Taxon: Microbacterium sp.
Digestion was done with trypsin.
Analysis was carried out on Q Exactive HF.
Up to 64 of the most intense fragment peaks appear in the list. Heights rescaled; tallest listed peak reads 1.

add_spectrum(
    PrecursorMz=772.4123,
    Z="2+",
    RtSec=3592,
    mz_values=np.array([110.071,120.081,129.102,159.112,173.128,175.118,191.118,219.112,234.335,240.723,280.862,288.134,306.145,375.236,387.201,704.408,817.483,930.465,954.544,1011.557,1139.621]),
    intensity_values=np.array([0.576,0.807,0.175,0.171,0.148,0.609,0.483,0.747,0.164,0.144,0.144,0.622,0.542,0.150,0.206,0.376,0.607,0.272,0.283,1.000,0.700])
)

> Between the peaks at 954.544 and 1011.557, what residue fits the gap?
Peak-to-peak difference 57.013; matches glycine (G), residue mass 57.021.

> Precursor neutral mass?
1542.810 Da, where the mass equals 2 times (m/z − 1.00728).

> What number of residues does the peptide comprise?
Its length is 14 residues.

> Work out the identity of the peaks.
110.071 -> imm H; 120.081 -> imm F; 175.118 -> y1; 191.118 -> a2; 219.112 -> b2; 288.134 -> b3-H2O; 306.145 -> b3; 375.236 -> y3; 387.201 -> b4-H2O; 704.408 -> y6; 817.483 -> y7; 954.544 -> y8; 1011.557 -> y9; 1139.621 -> y10

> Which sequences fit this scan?
1) FASVQGHLESILSR (confidence 0.99)

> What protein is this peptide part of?
anthranilate synthase (phzE1, A0A4Y3QI58, Microbacterium testaceum), residues 632 to 645 (shared; other genes: 4).

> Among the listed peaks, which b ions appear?
b2 and b3.

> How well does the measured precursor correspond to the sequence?
Compared with the calculated m/z (772.4150), the error amounts to -3.5 ppm.